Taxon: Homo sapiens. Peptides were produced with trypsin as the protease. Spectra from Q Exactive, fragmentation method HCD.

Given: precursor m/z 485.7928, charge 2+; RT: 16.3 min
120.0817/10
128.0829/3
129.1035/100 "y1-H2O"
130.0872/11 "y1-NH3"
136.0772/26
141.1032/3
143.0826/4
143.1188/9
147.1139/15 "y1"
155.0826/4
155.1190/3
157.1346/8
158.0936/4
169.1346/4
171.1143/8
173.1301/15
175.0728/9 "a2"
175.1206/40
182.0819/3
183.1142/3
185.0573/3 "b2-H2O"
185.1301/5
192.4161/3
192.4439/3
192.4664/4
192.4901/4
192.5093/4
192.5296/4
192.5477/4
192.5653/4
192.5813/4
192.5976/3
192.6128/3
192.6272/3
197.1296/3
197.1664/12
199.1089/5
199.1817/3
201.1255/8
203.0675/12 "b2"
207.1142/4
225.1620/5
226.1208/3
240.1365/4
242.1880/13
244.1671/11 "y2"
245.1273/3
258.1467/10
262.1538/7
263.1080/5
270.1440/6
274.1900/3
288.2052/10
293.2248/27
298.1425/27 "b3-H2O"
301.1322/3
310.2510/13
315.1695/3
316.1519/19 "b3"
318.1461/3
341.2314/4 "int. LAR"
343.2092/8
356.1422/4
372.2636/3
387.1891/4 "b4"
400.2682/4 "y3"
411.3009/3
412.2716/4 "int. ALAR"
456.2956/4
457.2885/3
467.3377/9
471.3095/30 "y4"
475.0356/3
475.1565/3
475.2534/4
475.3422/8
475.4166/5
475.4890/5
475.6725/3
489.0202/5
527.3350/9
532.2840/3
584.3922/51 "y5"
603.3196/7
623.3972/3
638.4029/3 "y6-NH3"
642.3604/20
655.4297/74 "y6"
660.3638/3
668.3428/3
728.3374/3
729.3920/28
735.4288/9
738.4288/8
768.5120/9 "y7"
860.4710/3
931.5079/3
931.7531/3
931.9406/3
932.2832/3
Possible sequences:
#1 DSLALARPK, secure, 99%
Modifications: none | Elemental formula: C42H75N13O13 | From protein: Sortilin-related receptor (SORL1, Q92673) | Residues: 123-131 | Species: Homo sapiens